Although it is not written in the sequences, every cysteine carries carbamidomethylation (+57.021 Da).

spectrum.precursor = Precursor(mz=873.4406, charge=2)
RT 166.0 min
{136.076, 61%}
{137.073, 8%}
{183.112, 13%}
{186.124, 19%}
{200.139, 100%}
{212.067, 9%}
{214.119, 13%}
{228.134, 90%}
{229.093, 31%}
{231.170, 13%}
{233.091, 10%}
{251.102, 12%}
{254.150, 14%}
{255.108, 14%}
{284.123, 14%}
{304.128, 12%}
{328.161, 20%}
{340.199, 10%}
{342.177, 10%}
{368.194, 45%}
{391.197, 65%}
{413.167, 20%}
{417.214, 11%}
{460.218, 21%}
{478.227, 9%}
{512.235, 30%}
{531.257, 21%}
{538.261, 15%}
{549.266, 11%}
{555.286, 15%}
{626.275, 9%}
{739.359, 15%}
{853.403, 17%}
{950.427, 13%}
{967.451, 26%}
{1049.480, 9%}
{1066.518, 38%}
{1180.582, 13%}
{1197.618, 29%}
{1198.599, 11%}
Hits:
- NLYSAPGEEVGGINNVL [highly likely]
Matched intensity: 67% | Bond coverage: 5 of 16 | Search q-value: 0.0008 | Protein match: Lipoxygenase (LOC112292633, A9U1H4) | Observed mass: 1744.867 Da
What each peak is:
| m/z | ion |
|---|---|
| 136.076 | immonium Y |
| 186.124 | NV-28 internal |
| 200.139 | a2 |
| 214.119 | NV internal |
| 228.134 | b2 |
| 229.093 | NN internal |
| 231.170 | y2 |
| 233.091 | YS-18 internal |
| 251.102 | YS internal |
| 284.123 | PGE internal |
| 328.161 | NNV internal |
| 342.177 | INN internal |
| 391.197 | b3 |
| 413.167 | PGEE internal |
| 460.218 | b4-18 |
| 478.227 | b4 |
| 512.235 | PGEEV internal |
| 531.257 | b5-18 |
| 549.266 | b5 |
| 1180.582 | y12-17 |
| 1197.618 | y12 |

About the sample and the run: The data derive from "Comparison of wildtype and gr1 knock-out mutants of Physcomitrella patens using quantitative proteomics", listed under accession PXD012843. The sample comes from Physcomitrium patens. The sample: material: protonema; treatment: low light; mixed genotypes: wild type background (plastid roGFP2 sensor line) and gr1 knockout. Enzyme used for proteolysis: trypsin. Note that the data were acquired on Q Exactive with HCD fragmentation.